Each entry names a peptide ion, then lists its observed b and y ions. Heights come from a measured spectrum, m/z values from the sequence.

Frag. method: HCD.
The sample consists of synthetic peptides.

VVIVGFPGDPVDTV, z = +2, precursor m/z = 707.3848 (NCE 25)
118.086 [60] (y1)
199.144 [190] (b2)
219.134 [290] (y2)
312.228 [330] (b3)
334.161 [90] (y3)
411.297 [150] (b4)
468.318 [150] (b5)
530.282 [220] (y5)
615.386 [480] (b6)
645.309 [30] (y6)
799.383 [999] (y8)
884.488 [120] (b9)
946.452 [40] (y9)
1003.473 [120] (y10)
1080.609 [80] (b11)
1102.542 [30] (y11)
1195.636 [70] (b12)
1296.683 [20] (b13)

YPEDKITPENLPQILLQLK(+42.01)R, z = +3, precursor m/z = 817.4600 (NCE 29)
175.119 [110] (y1)
261.123 [40] (b2)
345.224 [110] (y2)
390.166 [30] (b3)
406.771 [20] (y6²⁺)
458.309 [170] (y3)
505.193 [30] (b4)
537.261 [30] (b9²⁺)
575.869 [849] (y9²⁺)
586.367 [360] (y4)
594.283 [190] (b10²⁺)
632.411 [60] (y10²⁺)
633.288 [70] (b5)
650.825 [200] (b11²⁺)
699.451 [549] (y5)
746.372 [90] (b6)
763.380 [140] (b13²⁺)
802.480 [50] (y13²⁺)
812.535 [609] (y6)
819.922 [80] (b14²⁺)
847.420 [190] (b7)
876.464 [40] (b15²⁺)
925.619 [410] (y7)
944.472 [10] (b8)
1053.678 [180] (y8)
1073.515 [40] (b9)
1095.628 [20] (y18²⁺)
1144.155 [20] (y19²⁺)
1150.731 [999] (y9)
1187.558 [120] (b10)
1263.815 [10] (y10)
1300.642 [330] (b11)

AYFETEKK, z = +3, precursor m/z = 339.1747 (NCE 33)
147.113 [470] (y1)
235.108 [59] (b2)
275.208 [999] (y2)
391.208 [59] (y6²⁺)
404.250 [176] (y3)
505.298 [764] (y4)
634.341 [705] (y5)
781.409 [235] (y6)

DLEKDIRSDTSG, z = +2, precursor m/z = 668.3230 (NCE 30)
163.071 [200] (y2)
229.118 [899] (b2)
358.161 [200] (b3)
489.746 [699] (y9²⁺)
536.767 [599] (b9²⁺)
554.267 [699] (y10²⁺)
587.291 [300] (b10²⁺)
601.283 [400] (b5)
610.810 [699] (y11²⁺)
622.279 [400] (y6)
630.807 [200] (b11²⁺)
735.363 [799] (y7)
850.390 [999] (y8)
978.485 [599] (y9)
1107.528 [400] (y10)

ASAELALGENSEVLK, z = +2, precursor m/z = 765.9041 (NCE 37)
147.113 [170] (y1)
159.076 [230] (b2)
230.114 [100] (b3)
260.197 [260] (y2)
359.156 [350] (b4)
359.265 [240] (y3)
472.240 [230] (b5)
488.308 [130] (y4)
543.277 [160] (b6)
575.340 [190] (y5)
689.383 [220] (y6)
818.425 [130] (y7)
875.447 [999] (y8)
988.531 [639] (y9)
1059.568 [569] (y10)
1172.652 [170] (y11)
1301.695 [50] (y12)

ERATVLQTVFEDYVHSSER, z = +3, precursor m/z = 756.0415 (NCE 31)
175.119 [170] (y1)
286.151 [30] (b2)
304.162 [40] (y2)
308.146 [420] (y5²⁺)
335.698 [110] (b6²⁺)
357.188 [10] (b3)
357.680 [110] (y6²⁺)
391.194 [120] (y3)
399.727 [160] (b7²⁺)
439.212 [180] (y7²⁺)
450.251 [360] (b8²⁺)
458.236 [50] (b4)
478.226 [599] (y4)
496.725 [190] (y8²⁺)
499.785 [50] (b9²⁺)
557.304 [400] (b5)
561.247 [130] (y9²⁺)
573.319 [40] (b10²⁺)
615.284 [999] (y5)
634.781 [400] (y10²⁺)
637.841 [10] (b11²⁺)
670.388 [559] (b6)
684.315 [90] (y11²⁺)
695.354 [70] (b12²⁺)
714.353 [500] (y6)
734.839 [50] (y12²⁺)
798.447 [509] (b7)
798.868 [20] (y13²⁺)
877.416 [380] (y7)
894.949 [80] (b15²⁺)
899.495 [529] (b8)
938.465 [40] (b16²⁺)
992.443 [490] (y8)
998.563 [500] (b9)
1046.503 [20] (b18²⁺)
1121.486 [480] (y9)
1145.631 [90] (b10)
1268.554 [749] (y10)
1274.674 [40] (b11)
1367.623 [100] (y11)
1389.701 [170] (b12)
1468.670 [60] (y12)
1552.764 [30] (b13)
1651.833 [40] (b14)

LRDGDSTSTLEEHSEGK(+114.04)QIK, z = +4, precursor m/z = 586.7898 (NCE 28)
147.113 [100] (y1)
260.197 [50] (y2)
279.138 [20] (b5²⁺)
322.654 [30] (b6²⁺)
373.177 [60] (b7²⁺)
388.255 [30] (y3)
452.248 [40] (y7²⁺)
471.244 [60] (y11³⁺)
504.927 [60] (y12³⁺)
520.778 [100] (y8²⁺)
557.268 [360] (b5)
567.620 [60] (y14³⁺)
585.299 [130] (y9²⁺)
644.300 [400] (b6)
649.820 [450] (y10²⁺)
687.415 [70] (y5)
706.362 [779] (y11²⁺)
745.348 [300] (b7)
756.886 [839] (y12²⁺)
800.402 [999] (y13²⁺)
832.380 [120] (b8)
850.926 [90] (y14²⁺)
903.489 [100] (y7)
933.427 [80] (b9)
1040.548 [40] (y8)

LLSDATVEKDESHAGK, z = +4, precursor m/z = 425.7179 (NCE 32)
147.113 [539] (y1)
204.134 [490] (y2)
206.619 [90] (y4²⁺)
227.175 [330] (b2)
275.171 [619] (y3)
400.867 [80] (y11³⁺)
412.230 [270] (y4)
436.217 [210] (y8²⁺)
499.262 [200] (y5)
500.271 [90] (b5)
500.738 [360] (y9²⁺)
550.273 [539] (y10²⁺)
600.796 [849] (y11²⁺)
601.301 [380] (b11²⁺)
628.305 [280] (y6)
636.315 [999] (y12²⁺)
693.828 [480] (y13²⁺)
737.344 [679] (y14²⁺)
743.332 [869] (y7)
871.427 [500] (y8)
1000.469 [549] (y9)
1099.538 [130] (y10)